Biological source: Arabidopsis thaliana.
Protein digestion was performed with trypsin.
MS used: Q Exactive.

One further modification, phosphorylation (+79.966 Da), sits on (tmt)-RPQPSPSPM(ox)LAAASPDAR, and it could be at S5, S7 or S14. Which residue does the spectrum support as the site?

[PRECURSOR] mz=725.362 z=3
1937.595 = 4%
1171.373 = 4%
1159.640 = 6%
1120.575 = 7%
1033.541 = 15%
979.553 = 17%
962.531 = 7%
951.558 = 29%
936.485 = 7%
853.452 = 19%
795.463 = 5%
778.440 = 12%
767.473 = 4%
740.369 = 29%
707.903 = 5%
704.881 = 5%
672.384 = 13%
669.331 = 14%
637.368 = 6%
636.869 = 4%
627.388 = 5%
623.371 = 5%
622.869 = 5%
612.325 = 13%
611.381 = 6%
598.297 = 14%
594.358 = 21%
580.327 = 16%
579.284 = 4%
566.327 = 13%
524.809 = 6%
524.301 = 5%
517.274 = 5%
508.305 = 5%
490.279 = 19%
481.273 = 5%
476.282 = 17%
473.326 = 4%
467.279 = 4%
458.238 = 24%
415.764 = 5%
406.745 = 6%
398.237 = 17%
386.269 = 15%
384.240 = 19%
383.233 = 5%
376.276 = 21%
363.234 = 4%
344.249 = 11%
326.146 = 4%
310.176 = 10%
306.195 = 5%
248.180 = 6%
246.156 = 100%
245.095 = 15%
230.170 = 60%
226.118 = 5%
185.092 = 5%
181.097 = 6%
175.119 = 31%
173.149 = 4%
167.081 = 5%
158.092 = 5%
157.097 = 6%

The site is S14, and the peptide is written (tmt)-RPQPSPSPM(ox)LAAAS(ph)PDAR. S14 accounts for b7^2 at 490.279, b9^2 at 612.325 and b7 at 979.553, which S7 cannot do. b5^2 at 398.237, b7^2 at 490.279 and b7 at 979.553 can be explained by S14 but not by S5.

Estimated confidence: confident
Marked peaks: 157.097 -> PS-28 internal | 158.092 -> y1-17 | 167.081 -> PS-18 internal | 175.119 -> y1 | 181.097 -> y3^2 | 185.092 -> PS internal | 226.118 -> PQ internal | 230.170 -> whole tag | 245.095 -> PM(ox) internal | 246.156 -> y2 | 306.195 -> b3^2 | 386.269 -> b1 | 398.237 -> b5^2 | 458.238 -> y4 | 481.273 -> b7-18^2 | 490.279 -> b7^2 | 594.358 -> b3-17 | 598.297 -> y6-98 | 611.381 -> b3 | 612.325 -> b9^2 | 669.331 -> y7-98 | 740.369 -> y8-98 | 767.473 -> a5 | 778.440 -> b5-17 | 795.463 -> b5 | 853.452 -> y9-98 | 951.558 -> a7 | 962.531 -> b7-17 | 979.553 -> b7 | 1159.640 -> b9-64